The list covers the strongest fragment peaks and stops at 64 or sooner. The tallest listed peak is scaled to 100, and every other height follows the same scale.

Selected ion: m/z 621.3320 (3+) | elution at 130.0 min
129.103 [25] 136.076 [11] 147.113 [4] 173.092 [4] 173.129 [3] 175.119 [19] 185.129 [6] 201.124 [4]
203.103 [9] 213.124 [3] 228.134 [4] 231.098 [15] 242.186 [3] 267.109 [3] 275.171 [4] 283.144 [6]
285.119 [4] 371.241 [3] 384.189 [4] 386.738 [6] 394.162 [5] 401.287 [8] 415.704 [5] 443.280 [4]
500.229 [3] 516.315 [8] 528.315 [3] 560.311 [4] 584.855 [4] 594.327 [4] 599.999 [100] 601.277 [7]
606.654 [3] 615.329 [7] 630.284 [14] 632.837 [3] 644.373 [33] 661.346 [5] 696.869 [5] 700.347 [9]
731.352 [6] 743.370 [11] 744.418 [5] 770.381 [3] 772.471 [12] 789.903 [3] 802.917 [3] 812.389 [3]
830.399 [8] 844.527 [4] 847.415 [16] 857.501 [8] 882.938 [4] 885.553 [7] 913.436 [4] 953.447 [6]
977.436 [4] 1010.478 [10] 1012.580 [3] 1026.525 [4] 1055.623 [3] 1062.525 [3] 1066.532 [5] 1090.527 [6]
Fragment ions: {"175.119": "y1+", "386.738": "y6++", "401.287": "y3+", "415.704": "b7++", "443.280": "y7++", "516.315": "y4+", "528.315": "y9-CH4SO++", "560.311": "y9++", "599.999": "p-CH4SO+++", "615.329": "p-H2O+++", "630.284": "b5+", "644.373": "y5+", "731.352": "b12++", "743.370": "b6+", "772.471": "y6+", "802.917": "y13++", "812.389": "b7-H2O+", "830.399": "b7+", "885.553": "y7+", "913.436": "b8-CH4SO+", "977.436": "b8+", "1026.525": "b9-CH4SO+", "1055.623": "y9-CH4SO+", "1062.525": "a9+", "1090.527": "b9+"}
Putative IDs: {"TRENEISM(+15.99)LKQDLLR": "99%"}
Calculated monoisotopic mass: 1860.9727 Da
Precursor mass error: +0.8 ppm
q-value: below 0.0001
Source protein: non-specific serine/threonine protein kinase (sti, M9PI41)

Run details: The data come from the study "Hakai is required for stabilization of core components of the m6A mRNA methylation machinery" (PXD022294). Species: Drosophila melanogaster. Conditions of this sample: strain: S2R+; material: cells; genotype: control knockdown (lacZ dsRNA). The enzyme used for digestion was trypsin. The fragmentation method was HCD, and the measurements were made on Q Exactive Plus.